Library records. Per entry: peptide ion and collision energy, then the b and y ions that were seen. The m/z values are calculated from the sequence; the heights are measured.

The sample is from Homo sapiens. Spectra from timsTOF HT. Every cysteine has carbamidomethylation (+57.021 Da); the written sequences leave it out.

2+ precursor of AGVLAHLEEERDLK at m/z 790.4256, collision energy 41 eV
228.134[1.00] b3
412.255[0.28] b5
549.314[0.67] b6
791.441[0.37] b8
918.453[0.89] y7
1031.537[0.64] y8
1239.633[0.27] y10

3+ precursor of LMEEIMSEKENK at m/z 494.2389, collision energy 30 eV
245.132[0.93] b2
261.156[0.18] y2
367.688[0.49] y6++
390.198[1.00] y3
489.750[0.40] y8++
503.217[0.43] b4
518.293[0.22] y4
554.271[0.15] y9++
618.792[0.85] y10++
647.336[0.35] y5
684.313[0.56] y11++
734.368[0.50] y6
865.408[0.29] y7
978.492[0.50] y8
1107.535[0.23] y9
1236.578[0.10] y10

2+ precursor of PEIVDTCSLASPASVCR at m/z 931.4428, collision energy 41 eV
335.150[0.21] y2
340.187[0.36] b3
434.218[0.56] y3
439.255[0.40] b4
521.250[0.27] y4
554.282[1.00] b5
655.330[0.25] b6
689.340[0.40] y6
776.372[0.99] y7
847.409[0.12] y8
902.392[0.14] b8
960.493[0.37] y9
1015.477[0.25] b9
1047.525[0.26] y10
1086.514[0.29] b10
1173.546[0.14] b11
1207.556[0.11] y11
1308.604[0.19] y12
1341.635[0.12] b13
1423.630[0.14] y13
1522.699[0.65] y14

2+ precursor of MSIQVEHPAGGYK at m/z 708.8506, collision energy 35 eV
495.256[1.00] y5
592.309[0.79] y6
858.410[0.60] y8
993.482[0.32] b9
1085.537[0.45] y10

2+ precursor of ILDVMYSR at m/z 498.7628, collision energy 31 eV
425.214[1.00] y3
556.255[0.34] y4
655.323[0.97] y5
770.350[0.88] y6
883.434[0.31] y7